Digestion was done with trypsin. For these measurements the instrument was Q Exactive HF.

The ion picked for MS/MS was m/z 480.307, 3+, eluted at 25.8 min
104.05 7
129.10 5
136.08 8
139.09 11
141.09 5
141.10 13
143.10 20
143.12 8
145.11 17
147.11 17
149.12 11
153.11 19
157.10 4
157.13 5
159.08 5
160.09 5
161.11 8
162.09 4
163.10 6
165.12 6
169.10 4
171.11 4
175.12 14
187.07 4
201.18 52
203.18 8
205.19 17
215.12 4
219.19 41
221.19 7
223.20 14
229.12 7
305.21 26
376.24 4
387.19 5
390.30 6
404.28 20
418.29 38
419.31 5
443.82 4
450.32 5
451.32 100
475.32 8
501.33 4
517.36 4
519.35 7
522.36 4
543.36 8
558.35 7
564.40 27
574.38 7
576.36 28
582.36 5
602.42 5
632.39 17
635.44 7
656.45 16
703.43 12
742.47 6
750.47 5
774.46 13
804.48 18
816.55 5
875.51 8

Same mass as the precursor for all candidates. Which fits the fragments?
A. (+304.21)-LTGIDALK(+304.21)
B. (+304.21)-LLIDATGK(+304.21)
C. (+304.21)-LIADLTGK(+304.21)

A, namely (+304.21)-LTGIDALK(+304.21). The counts of b and y ions that match are 9 for A, 2 for B and 3 for C.

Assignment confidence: confident
Peak assignments: 305.21 is cleaved tag | 387.19 is int(TGID) | 390.30 is a1 | 418.29 is b1 | 451.32 is y1 | 501.33 is b2-H2O | 519.35 is b2 | 558.35 is b3-H2O | 564.40 is y2 | 576.36 is b3 | 635.44 is y3 | 750.47 is y4 | 804.48 is b5 | 875.51 is b6